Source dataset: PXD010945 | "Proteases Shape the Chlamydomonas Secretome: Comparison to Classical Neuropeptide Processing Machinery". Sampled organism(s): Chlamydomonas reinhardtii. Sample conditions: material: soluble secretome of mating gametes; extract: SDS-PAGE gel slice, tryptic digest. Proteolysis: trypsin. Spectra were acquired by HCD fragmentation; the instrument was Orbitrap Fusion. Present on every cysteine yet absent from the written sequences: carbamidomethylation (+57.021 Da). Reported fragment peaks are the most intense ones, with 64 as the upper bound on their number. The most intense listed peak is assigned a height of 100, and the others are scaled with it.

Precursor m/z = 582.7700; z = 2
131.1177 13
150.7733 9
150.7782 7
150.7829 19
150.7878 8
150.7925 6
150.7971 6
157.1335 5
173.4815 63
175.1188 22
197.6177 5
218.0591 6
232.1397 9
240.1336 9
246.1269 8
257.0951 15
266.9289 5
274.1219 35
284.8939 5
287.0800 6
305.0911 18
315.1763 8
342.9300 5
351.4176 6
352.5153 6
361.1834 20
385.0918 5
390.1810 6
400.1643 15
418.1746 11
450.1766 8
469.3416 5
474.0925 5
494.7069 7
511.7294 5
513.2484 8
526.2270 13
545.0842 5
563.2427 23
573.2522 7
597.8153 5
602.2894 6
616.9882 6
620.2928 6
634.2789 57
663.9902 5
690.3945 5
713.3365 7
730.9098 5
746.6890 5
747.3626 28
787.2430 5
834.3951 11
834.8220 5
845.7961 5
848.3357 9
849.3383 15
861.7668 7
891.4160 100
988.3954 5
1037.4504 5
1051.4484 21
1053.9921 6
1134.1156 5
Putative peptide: ICGSIASDEGR (high)
Precursor error: +1.2 ppm
Intensity explained: 53%
Bonds covered: 9 of 10
Organism: Chlamydomonas reinhardtii
Neutral mass: 1163.525 Da
Marked peaks:
131.1177 13 ?
150.7733 9 ?
150.7782 7 ?
150.7829 19 ?
150.7878 8 ?
150.7925 6 ?
150.7971 6 ?
157.1335 5 ?
173.4815 63 ?
175.1188 22 y(1)
197.6177 5 ?
218.0591 6 int CG
232.1397 9 y(2)
240.1336 9 ?
246.1269 8 a(2)
257.0951 15 ?
266.9289 5 ?
274.1219 35 b(2)
284.8939 5 ?
287.0800 6 int CGS-H2O
305.0911 18 int CGS
315.1763 8 ?
342.9300 5 ?
351.4176 6 ?
352.5153 6 ?
361.1834 20 y(3)
385.0918 5 ?
390.1810 6 a(4)
400.1643 15 b(4)-H2O
418.1746 11 b(4)
450.1766 8 ?
469.3416 5 ?
474.0925 5 ?
494.7069 7 ?
511.7294 5 ?
513.2484 8 b(5)-H2O
526.2270 13 y(10)++
545.0842 5 ?
563.2427 23 y(5)
573.2522 7 ?
597.8153 5 ?
602.2894 6 ?
616.9882 6 ?
620.2928 6 ?
634.2789 57 y(6)
663.9902 5 ?
690.3945 5 ?
713.3365 7 ?
730.9098 5 ?
746.6890 5 ?
747.3626 28 y(7)
787.2430 5 ?
834.3951 11 y(8)
834.8220 5 ?
845.7961 5 ?
848.3357 9 ?
849.3383 15 ?
861.7668 7 ?
891.4160 100 y(9)
988.3954 5 ?
1037.4504 5 ?
1051.4484 21 y(10)
1053.9921 6 ?
1134.1156 5 ?